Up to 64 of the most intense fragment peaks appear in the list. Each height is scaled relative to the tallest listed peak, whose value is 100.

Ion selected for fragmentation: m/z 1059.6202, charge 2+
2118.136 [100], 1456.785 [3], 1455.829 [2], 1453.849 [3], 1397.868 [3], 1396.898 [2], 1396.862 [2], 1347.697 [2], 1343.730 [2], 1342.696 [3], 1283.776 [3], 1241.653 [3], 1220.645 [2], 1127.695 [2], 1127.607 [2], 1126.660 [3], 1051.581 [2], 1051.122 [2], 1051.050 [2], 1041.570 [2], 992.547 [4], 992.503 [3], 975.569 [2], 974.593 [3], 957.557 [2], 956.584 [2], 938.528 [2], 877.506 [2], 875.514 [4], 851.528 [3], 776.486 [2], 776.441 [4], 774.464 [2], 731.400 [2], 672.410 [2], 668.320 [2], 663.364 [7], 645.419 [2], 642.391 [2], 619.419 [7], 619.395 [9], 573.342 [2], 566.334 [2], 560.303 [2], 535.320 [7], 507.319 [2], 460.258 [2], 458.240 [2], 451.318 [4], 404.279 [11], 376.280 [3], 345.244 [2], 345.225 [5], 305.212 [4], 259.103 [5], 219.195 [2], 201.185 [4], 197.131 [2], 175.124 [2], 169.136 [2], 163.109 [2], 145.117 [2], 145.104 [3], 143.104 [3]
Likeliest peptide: [iTRAQ8plex]-VMQLTDNIQVVLDAVR
Confidence in the match: very strong
PTMs: an iTRAQ 8-plex tag on the N-terminus
Error: +20.6 ppm
Cleavages seen: 9 of 15
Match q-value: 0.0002
Identified fragments:
2118.136 [100] [?], 1456.785 [3] [?], 1455.829 [2] [y_13], 1453.849 [3] [?], 1397.868 [3] [?], 1396.898 [2] [?], 1396.862 [2] [?], 1347.697 [2] [?], 1343.730 [2] [?], 1342.696 [3] [?], 1283.776 [3] [?], 1241.653 [3] [?], 1220.645 [2] [?], 1127.695 [2] [?], 1127.607 [2] [?], 1126.660 [3] [y_10], 1051.581 [2] [?], 1051.122 [2] [?], 1051.050 [2] [?], 1041.570 [2] [?], 992.547 [4] [b_6], 992.503 [3] [?], 975.569 [2] [?], 974.593 [3] [?], 957.557 [2] [?], 956.584 [2] [?], 938.528 [2] [?], 877.506 [2] [b_5], 875.514 [4] [?], 851.528 [3] [?], 776.486 [2] [?], 776.441 [4] [?], 774.464 [2] [?], 731.400 [2] [?], 672.410 [2] [y_6], 668.320 [2] [?], 663.364 [7] [y_12-NH3²⁺], 645.419 [2] [?], 642.391 [2] [?], 619.419 [7] [?], 619.395 [9] [?], 573.342 [2] [y_5], 566.334 [2] [?], 560.303 [2] [?], 535.320 [7] [b_2], 507.319 [2] [a_2], 460.258 [2] [y_4], 458.240 [2] [?], 451.318 [4] [?], 404.279 [11] [b_1], 376.280 [3] [a_1], 345.244 [2] [?], 345.225 [5] [y_3], 305.212 [4] [whole tag], 259.103 [5] [?], 219.195 [2] [?], 201.185 [4] [?], 197.131 [2] [?], 175.124 [2] [?], 169.136 [2] [?], 163.109 [2] [?], 145.117 [2] [?], 145.104 [3] [?], 143.104 [3] [?]

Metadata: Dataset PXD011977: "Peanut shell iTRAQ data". Sample source (organism): Arachis hypogaea. The sample: run type: fraction series; material: shell; extract: high-pH reversed-phase peptide fraction; itraq channels: mixed treatment conditions. Digested with trypsin. Measurements were performed with TripleTOF 5600 as the instrument.